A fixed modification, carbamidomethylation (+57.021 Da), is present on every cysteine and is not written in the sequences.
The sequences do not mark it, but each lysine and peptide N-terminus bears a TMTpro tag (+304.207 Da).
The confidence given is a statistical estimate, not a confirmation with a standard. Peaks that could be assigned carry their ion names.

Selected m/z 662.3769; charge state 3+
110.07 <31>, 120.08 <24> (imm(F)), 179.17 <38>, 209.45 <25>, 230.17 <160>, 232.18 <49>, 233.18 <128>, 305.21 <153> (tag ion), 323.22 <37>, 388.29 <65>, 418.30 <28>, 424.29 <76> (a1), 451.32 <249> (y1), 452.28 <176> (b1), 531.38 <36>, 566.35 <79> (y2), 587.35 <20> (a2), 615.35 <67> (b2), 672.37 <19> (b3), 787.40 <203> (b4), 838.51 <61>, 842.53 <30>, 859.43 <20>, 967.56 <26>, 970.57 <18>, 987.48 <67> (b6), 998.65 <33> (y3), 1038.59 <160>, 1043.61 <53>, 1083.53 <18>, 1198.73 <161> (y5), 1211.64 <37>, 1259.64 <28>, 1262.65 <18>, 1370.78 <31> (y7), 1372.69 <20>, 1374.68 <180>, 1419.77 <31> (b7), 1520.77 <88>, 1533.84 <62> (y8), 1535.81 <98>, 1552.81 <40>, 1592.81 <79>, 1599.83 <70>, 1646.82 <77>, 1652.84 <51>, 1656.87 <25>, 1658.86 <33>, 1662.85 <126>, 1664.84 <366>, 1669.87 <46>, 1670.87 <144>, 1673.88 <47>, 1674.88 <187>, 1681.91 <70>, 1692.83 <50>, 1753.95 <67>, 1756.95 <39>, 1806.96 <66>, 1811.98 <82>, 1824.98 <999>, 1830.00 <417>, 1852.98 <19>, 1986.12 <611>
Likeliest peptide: FYGDAEKDK
How sure: 99%
Molecular formula: C72[13C]21H144N14[15N]6O26 | Theoretical neutral mass: 1984.1087 Da | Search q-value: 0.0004 | Measured neutral mass: 1984.109 Da | Order taken from the database: A5-E6

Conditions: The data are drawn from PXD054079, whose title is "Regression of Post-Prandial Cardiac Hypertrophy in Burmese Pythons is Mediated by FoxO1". Source species: Python bivittatus. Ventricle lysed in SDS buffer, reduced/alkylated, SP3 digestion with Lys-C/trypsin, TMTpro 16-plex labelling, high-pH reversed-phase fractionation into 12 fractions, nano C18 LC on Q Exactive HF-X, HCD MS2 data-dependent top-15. Recorded for this sample: material: heart ventricle tissue; mixed: pooled feeding timepoints (TMT multiplex). The digest was prepared with trypsin. Mass spectrometer: Q Exactive HF-X. Charge deconvolution was applied to those fragments whose charge was readable.